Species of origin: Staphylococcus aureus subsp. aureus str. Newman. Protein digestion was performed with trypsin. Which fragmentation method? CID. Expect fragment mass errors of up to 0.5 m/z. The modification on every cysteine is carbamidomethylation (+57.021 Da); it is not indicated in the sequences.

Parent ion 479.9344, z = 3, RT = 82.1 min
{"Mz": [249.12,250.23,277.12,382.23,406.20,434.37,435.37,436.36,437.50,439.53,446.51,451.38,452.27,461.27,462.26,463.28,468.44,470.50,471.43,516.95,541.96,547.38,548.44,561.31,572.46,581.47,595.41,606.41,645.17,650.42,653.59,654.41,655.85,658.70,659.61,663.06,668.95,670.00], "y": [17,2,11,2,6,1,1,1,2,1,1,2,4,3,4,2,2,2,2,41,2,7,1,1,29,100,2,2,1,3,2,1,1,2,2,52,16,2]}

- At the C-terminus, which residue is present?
  Lysine, i.e. K.

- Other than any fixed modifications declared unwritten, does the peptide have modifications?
  No modifications to list.

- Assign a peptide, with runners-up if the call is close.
  1. IYEPFLQPFRK (prob. 99%)

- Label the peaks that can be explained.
  y4 547.38
y8(2+) 516.95
y9(2+) 581.47
y10(2+) 663.06
b2 277.12
b3 406.20
b5 650.42
y9-H2O(2+) 572.46
a2 249.12
y4 iso1 548.44

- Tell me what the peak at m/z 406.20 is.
  The identity of the m/z 406.20 peak is b3: the first 3 residues (IYE), charge 1+.

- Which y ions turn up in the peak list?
  y4, y8, y9 and y10.

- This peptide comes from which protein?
  Uncharacterized protein (NWMN_1100, A0A0H3KCB8), residues 48 to 58.

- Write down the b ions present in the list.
  b2, b3 and b5.